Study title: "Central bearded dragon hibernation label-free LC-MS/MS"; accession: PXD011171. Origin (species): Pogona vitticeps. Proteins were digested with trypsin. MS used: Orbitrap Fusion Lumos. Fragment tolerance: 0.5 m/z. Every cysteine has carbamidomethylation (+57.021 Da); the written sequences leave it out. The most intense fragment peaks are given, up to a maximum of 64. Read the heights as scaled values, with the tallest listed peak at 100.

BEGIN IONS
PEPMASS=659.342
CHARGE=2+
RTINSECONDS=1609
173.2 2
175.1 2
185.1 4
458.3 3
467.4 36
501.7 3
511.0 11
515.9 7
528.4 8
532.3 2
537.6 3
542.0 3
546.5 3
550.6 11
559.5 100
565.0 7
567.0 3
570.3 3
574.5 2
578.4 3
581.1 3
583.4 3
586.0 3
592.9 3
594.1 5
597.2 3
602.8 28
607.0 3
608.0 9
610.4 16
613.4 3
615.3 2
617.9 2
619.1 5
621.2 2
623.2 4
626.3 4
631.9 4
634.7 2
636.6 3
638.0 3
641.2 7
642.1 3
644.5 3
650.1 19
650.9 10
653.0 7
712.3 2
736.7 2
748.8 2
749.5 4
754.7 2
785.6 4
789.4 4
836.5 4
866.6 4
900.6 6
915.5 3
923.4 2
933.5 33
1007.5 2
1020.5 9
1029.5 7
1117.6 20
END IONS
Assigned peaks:
173.2,a2
175.1,y1
467.4,y9^2
511.0,y10^2
550.6,y11-18^2
559.5,y11^2
602.8,y12^2
650.1,precursor-18^2
749.5,y7
836.5,y8
915.5,y9-18
933.5,y9
1020.5,y10
1117.6,y11
First choice: LSPSPSSQKSGSR
Chance of being right: 99%
Close rivals: n/a
PTMs: none
Molecular formula: C53H92N18O21